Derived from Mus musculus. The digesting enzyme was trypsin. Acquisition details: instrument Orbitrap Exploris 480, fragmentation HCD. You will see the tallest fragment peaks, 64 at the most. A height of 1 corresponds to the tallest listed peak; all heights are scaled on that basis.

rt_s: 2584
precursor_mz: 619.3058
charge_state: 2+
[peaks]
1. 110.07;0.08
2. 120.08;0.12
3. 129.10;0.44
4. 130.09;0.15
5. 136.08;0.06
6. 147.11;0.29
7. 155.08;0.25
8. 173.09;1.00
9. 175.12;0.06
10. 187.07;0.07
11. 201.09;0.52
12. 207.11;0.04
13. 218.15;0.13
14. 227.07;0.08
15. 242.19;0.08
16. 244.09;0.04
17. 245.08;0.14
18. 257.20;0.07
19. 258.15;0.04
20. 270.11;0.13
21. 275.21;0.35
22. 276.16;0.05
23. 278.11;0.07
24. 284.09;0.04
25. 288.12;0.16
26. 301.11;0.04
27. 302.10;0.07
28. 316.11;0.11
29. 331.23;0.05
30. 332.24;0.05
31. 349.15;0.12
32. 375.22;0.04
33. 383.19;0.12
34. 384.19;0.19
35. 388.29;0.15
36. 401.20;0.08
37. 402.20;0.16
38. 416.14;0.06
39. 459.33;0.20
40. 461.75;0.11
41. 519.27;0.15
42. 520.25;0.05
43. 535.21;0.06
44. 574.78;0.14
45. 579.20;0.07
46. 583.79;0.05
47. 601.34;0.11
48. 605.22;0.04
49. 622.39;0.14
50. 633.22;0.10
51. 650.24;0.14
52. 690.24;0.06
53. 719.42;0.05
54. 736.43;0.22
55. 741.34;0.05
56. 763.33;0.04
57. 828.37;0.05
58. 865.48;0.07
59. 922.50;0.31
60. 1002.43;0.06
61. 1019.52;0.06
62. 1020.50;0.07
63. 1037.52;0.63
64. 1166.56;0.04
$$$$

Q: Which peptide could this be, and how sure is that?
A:
- AEDGENYAIKK - firm

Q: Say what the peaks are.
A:
* 129.10 = y1-H2O
* 130.09 = y1-NH3
* 136.08 = imm Y
* 147.11 = y1
* 173.09 = a2
* 187.07 = GE internal
* 201.09 = b2
* 227.07 = ED-H2O internal
* 242.19 = IK internal
* 244.09 = EN internal
* 245.08 = ED internal
* 257.20 = y2-H2O
* 275.21 = y2
* 278.11 = NY internal
* 284.09 = EDG-H2O internal
* 288.12 = a3
* 301.11 = GEN internal
* 302.10 = EDG internal
* 316.11 = b3
* 349.15 = NYA internal
* 388.29 = y3
* 416.14 = DGEN internal
* 459.33 = y4
* 461.75 = y8^2
* 519.27 = y9^2
* 574.78 = y10-H2O^2
* 583.79 = y10^2
* 622.39 = y5
* 736.43 = y6
* 865.48 = y7
* 922.50 = y8
* 1019.52 = y9-H2O
* 1020.50 = y9-NH3
* 1037.52 = y9
* 1166.56 = y10